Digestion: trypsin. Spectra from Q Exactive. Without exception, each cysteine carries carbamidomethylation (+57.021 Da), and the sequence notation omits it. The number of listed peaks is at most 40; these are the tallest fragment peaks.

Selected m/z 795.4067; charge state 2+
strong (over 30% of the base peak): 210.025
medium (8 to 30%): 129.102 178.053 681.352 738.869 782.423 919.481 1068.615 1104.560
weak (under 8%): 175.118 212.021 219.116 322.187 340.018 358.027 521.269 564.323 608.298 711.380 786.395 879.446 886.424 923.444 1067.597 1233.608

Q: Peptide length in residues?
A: Peptide length = 13 residues.

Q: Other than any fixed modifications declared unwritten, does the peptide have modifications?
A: No, none to report.

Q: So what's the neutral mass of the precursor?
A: Evaluating 2 × (m/z − 1.00728) gives 1588.799 Da.

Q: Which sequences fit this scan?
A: IDKEGQHAFIEFR
Chance of being right: 0.99

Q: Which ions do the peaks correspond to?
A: 175.118 = y1; 322.187 = y2; 564.323 = y4; 608.298 = y10-H2O++; 681.352 = y11++; 711.380 = y5; 738.869 = y12++; 782.423 = y6; 786.395 = precursor-H2O++; 879.446 = b8; 919.481 = y7; 1104.560 = y9; 1233.608 = y10

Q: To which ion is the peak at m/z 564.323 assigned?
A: The peak at m/z 564.323 is y4: the last 4 residues (IEFR), charge 1+.

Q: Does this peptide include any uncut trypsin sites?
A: 1 left uncut: after K3.